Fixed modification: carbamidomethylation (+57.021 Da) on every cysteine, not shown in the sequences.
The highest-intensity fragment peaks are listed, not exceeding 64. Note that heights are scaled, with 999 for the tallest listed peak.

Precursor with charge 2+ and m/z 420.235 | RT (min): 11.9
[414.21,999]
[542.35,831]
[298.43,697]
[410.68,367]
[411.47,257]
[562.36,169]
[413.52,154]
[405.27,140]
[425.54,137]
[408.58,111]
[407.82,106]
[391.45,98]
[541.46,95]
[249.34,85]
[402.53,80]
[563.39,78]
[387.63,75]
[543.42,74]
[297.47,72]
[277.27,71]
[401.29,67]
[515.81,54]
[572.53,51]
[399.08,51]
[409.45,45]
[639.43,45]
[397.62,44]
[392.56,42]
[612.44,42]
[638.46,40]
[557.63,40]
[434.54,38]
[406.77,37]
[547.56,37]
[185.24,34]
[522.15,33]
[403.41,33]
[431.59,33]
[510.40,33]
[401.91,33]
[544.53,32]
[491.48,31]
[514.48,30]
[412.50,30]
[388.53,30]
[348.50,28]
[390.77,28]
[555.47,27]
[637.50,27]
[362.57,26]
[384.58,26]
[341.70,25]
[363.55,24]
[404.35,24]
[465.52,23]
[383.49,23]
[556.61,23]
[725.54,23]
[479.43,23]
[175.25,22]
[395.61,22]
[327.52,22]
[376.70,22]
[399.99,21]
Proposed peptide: ALIEMEK[Label:13C(6)]
ID confidence: 0.80
Next best: another sequence or form, probability 0.20
Precursor neutral mass: 838.455 Da
Fragment assignments:
- y4+, 542.35
- b3+, 298.43
- y3+, 413.52
- y4+ 13C, 543.42
- b2+, 185.24
- y5-H2O+, 637.50

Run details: Species of origin: Homo sapiens. SILAC heavy/light cells mixed, anti-FLAG iChIP, short SDS-PAGE cut into 6 gel pieces, in-gel trypsin digestion; nano-LC C18 reversed phase on LTQ Orbitrap Velos. Sample conditions: strain: HCT116; material: cells; treatment: anti-FLAG immunoprecipitation (iChIP of p16INK4A locus). The proteins had been digested by trypsin. Mass spectrometer LTQ Orbitrap Velos, fragmentation CID. Fragments were measured at unit resolution, so match them within 0.5 m/z.